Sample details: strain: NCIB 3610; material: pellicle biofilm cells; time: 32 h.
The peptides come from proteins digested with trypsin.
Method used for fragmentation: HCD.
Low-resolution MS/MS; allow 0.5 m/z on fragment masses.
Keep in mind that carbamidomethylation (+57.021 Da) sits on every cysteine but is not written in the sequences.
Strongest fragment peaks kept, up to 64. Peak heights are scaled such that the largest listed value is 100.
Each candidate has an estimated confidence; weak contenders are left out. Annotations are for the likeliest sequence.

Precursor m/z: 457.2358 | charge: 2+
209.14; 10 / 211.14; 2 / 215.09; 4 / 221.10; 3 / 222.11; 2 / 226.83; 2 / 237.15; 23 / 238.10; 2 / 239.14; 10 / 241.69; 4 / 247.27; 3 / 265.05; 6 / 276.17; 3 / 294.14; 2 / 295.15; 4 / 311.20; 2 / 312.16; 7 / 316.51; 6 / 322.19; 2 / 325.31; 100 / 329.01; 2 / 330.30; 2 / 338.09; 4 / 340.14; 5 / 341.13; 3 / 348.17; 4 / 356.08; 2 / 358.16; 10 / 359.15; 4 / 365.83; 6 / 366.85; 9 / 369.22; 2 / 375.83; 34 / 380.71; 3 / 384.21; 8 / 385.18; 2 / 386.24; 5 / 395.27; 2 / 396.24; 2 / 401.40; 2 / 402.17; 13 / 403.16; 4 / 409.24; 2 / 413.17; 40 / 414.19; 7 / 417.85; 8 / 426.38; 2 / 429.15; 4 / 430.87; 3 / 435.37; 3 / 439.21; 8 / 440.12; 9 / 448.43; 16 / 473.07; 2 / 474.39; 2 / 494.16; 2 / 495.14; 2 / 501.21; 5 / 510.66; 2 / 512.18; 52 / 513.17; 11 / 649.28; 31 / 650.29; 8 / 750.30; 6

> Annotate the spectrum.
mz,ion
312.16,y2
413.17,y3
512.18,y4
649.28,y5
325.31,y5++
750.30,y6
375.83,y6++
265.05,b2
402.17,b3
501.21,b4
294.14,y2-H2O
366.85,y6-H2O++
384.21,b3-H2O
237.15,a2
448.43,prec-H2O++
385.18,b3-H2O isotope
403.16,b3 isotope
414.19,y3 isotope
513.17,y4 isotope
650.29,y5 isotope

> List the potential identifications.
YTHVTHR
Match confidence: confident, 99%

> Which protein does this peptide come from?
Nucleotide-binding protein YvcJ (yvcJ, O06973), residues 281 to 287.

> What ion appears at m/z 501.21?
m/z 501.21 corresponds to b4, i.e. the first 4 residues (YTHV), charge 1+.

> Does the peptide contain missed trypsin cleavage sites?
Count: 0.